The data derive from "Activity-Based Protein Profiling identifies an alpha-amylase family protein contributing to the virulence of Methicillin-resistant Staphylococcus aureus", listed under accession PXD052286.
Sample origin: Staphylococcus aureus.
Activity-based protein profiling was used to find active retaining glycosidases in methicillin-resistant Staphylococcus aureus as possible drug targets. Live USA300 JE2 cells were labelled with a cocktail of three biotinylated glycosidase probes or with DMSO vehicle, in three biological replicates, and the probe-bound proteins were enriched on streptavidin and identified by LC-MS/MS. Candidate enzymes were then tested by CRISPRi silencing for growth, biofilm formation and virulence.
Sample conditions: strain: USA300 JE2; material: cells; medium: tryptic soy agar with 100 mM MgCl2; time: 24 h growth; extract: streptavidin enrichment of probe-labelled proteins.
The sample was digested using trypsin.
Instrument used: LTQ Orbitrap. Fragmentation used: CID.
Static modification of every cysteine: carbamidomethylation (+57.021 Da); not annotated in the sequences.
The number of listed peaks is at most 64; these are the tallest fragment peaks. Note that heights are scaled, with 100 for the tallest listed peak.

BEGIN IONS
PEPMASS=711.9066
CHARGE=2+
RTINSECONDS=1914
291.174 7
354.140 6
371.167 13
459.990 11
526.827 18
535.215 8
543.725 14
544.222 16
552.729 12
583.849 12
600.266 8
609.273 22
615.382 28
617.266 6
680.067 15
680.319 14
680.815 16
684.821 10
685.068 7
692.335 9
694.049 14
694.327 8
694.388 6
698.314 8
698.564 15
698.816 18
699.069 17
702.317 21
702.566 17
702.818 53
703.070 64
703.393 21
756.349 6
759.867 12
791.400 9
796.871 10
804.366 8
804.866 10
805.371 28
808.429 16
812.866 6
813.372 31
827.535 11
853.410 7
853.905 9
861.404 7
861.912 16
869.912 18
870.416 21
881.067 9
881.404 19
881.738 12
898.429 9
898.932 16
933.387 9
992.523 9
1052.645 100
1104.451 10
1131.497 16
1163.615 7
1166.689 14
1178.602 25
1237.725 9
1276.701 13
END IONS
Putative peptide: GQANPQLVNQLLK
ID confidence: 0.99
Chemical formula: C62H107N19O19 | Theoretical neutral mass: 1421.7991 Da | Bond coverage: 7 of 12 | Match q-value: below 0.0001 | Source protein: Aspartyl/glutamyl-tRNA(Asn/Gln) amidotransferase subunit B (gatB, Q9RF06) | Position in protein: 457-469 | Residues the ladder does not order: G1-Q2, P5-Q6, L7-V8, N9-L11
Fragment assignments:
| m/z | ion |
|---|---|
| 354.140 | b4-NH3 |
| 371.167 | b4 |
| 526.827 | y9^2 |
| 583.849 | y10^2 |
| 615.382 | y5 |
| 692.335 | b7-NH3 |
| 703.393 | precursor-NH3^2 |
| 791.400 | b8-NH3 |
| 808.429 | b8 |
| 827.535 | y7 |
| 1052.645 | y9 |
| 1163.615 | b11 |
| 1166.689 | y10 |
| 1237.725 | y11 |
| 1276.701 | b12 |